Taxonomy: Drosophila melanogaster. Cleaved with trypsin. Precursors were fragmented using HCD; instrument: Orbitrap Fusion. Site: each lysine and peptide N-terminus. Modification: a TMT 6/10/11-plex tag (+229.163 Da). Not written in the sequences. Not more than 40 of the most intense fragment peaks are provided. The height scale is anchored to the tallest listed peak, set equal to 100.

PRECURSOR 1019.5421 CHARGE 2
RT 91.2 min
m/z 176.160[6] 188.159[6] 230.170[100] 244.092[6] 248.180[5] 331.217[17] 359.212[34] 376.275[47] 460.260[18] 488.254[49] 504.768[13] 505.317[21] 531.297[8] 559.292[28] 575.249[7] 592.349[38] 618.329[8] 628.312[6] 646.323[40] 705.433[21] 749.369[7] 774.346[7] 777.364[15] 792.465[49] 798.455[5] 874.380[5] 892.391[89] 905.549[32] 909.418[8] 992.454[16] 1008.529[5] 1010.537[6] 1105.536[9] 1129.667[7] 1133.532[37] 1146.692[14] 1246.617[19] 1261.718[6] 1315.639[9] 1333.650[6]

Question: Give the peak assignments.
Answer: 376.28 is y1 | 505.32 is y2 | 592.35 is y3 | 705.43 is y4 | 792.47 is y5 | 905.55 is y6 | 1146.69 is y8 | 1261.72 is y9 | 359.21 is b1 | 488.25 is b2 | 559.29 is b3 | 646.32 is b4 | 777.36 is b5 | 892.39 is b6 | 1133.53 is b8 | 1246.62 is b9 | 1333.65 is b10 | 1129.67 is y8-NH3 | 628.31 is b4-H2O | 874.38 is b6-H2O | 1315.64 is b10-H2O | 331.22 is a1 | 460.26 is a2 | 531.30 is a3 | 618.33 is a4 | 749.37 is a5 | 1105.54 is a8 | 1010.54 is precursor-H2O^2 | 244.09 is int. DQ | 230.17 is cleaved tag

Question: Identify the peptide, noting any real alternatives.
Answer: EEASMDQIISLSEK - confident

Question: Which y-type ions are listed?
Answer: y1, y2, y3, y4, y5, y6, y8 and y9.

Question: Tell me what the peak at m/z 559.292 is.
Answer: Peak at m/z 559.292, assigned b3: the first 3 residues (EEA), charge 1+.

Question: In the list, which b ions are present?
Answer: b1, b2, b3, b4, b5, b6, b8, b9 and b10.

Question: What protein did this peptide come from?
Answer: AT04450p (CG11891, Q8T4C5), residues 373 to 386 (other genes whose proteins hold it: 1).